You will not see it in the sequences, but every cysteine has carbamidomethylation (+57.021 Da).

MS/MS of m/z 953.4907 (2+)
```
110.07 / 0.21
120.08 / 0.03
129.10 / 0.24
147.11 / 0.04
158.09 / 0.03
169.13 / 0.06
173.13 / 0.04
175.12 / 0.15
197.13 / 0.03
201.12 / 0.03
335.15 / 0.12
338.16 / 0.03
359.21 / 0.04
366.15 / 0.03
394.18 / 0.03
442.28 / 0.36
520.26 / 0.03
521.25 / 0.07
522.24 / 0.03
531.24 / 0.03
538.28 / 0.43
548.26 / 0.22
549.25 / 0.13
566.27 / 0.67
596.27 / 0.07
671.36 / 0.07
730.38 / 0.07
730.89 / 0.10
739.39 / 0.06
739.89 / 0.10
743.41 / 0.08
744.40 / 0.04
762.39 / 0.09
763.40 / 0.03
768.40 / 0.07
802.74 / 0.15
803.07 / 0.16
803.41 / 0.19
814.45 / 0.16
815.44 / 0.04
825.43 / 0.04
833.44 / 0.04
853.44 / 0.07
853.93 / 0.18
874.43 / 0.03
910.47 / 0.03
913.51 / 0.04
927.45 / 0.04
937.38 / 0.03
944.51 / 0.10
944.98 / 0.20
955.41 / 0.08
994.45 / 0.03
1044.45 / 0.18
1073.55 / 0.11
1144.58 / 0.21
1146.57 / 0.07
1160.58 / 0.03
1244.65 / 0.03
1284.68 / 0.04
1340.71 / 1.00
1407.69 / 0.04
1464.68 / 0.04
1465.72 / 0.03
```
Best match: SIGNGHPVACVAATQ[Deamidated]PVAR, probability 99%
Modifications: deamidation on Q15; Molecular formula: C80H132N26O26S; Precursor error: +7.4 ppm; Explained intensity: 63%; Bond coverage: 10 of 18; From protein: 5-phosphohydroxy-L-lysine phospho-lyase (PHYKPL, Q8IUZ5); Species: Homo sapiens
Fragment matches: 110.07 = imm H, 158.09 = y1-NH3, 169.13 = int PV-CO, 173.13 = a2, 175.12 = y1, 197.13 = int PV, 201.12 = b2, 366.15 = int GNGH, 442.28 = y4, 538.28 = a6, 548.26 = b6-H2O, 566.27 = b6, 730.38 = y14-H2O++, 730.89 = y14-H2O++ 13C, 739.39 = y14++, 739.89 = y14++ 13C, 743.41 = y7, 762.39 = b8, 814.45 = y8, 833.44 = b9, 853.44 = y17++, 913.51 = y9, 944.98 = precursor-NH3++, 1073.55 = y10, 1144.58 = y11, 1340.71 = y13

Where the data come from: Taxonomy: Homo sapiens. Proteins were digested with trypsin. Fragmentation used: HCD.